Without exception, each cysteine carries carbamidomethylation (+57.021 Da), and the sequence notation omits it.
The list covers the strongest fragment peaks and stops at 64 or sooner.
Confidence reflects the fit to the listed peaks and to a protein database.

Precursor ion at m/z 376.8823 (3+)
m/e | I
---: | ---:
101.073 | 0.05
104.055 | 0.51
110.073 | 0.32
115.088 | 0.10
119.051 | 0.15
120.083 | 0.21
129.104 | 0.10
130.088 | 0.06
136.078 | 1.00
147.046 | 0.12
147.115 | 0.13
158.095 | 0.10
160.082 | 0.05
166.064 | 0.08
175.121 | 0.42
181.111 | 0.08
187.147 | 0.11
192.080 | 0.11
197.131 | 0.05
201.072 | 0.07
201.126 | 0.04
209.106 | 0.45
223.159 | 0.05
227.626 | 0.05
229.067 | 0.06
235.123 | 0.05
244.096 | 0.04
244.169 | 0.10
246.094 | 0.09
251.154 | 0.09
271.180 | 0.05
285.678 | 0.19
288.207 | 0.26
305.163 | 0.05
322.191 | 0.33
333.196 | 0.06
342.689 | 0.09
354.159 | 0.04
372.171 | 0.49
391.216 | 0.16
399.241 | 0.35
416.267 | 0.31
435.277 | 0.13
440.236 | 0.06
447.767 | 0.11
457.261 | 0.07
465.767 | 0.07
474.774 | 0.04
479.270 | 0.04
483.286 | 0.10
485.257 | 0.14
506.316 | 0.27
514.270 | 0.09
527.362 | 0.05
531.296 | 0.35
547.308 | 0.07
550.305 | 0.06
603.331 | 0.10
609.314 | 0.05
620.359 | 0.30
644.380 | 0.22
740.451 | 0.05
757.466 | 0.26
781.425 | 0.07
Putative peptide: YAHLLDQIR
Confidence: 99%
Chemical formula: C51H81N15O14
Monoisotopic mass: 1127.6087 Da
Intensity explained: 60%
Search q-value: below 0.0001
Order taken from the database: none
Fragment assignments: y1 +R (175.12); y2 +I (288.21); y3 +Q (416.27); y4 +D (531.30); y5 +L (644.38); y6 +L (757.47); y7 2+ +H (447.77); y8 2+ +A (483.29); b3 +YAH (372.17); b4 +L (485.26); y1-NH3 (158.10); y2-NH3 (271.18); y3-NH3 (399.24); y4-NH3 (514.27); y8-NH3 2+ (474.77); b3-H2O (354.16); a4 (457.26); internal AH-CO (181.11); internal AH (209.11); internal HL-CO (223.16); internal DQ (244.10); internal HL (251.15); internal AHL (322.19); internal AHLL (435.28); internal HLLD (479.27); immonium Q (101.07); immonium H (110.07); immonium Y (136.08)

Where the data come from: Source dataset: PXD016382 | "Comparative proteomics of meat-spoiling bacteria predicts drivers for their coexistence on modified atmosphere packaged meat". The sample: material: bacterial cells; medium: meat simulation medium; time: exponential growth phase. Protein digestion was performed with trypsin. Fragmentation: HCD; instrument: Q Exactive HF-X.